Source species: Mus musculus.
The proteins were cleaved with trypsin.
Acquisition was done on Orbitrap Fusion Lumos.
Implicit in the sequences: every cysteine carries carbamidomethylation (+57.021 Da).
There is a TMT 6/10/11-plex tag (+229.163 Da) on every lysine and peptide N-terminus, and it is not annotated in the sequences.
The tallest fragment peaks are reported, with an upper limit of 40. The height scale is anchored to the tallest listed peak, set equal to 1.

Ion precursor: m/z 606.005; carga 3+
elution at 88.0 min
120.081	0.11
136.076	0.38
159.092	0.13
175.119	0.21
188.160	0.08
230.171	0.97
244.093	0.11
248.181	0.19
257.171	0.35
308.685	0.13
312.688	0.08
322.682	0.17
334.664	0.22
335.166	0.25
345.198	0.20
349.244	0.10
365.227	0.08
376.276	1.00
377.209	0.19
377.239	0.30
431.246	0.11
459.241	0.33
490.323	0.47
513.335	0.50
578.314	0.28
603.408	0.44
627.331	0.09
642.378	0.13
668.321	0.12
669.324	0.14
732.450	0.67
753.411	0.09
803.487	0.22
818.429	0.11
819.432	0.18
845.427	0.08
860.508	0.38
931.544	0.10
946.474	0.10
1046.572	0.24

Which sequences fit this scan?
FLLEAGADQEHK, probability 0.99

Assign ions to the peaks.
376.276 (y_1); 513.335 (y_2); 257.171 (y_2^2+); 642.378 (y_3); 377.239 (b_1); 490.323 (b_2); 603.408 (b_3); 732.450 (b_4); 803.487 (b_5); 860.508 (b_6); 931.544 (b_7); 1046.572 (b_8); 312.688 (y_3-H2O^2+); 753.411 (y_4-NH3); 377.209 (y_4-NH3^2+); 349.244 (a_1); 244.093 (int. DQ); 120.081 (immonium F); 230.171 (cleaved tag)

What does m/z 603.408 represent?
The annotation at m/z 603.408 is b_3, which stands for the first 3 residues (FLL), charge 1+.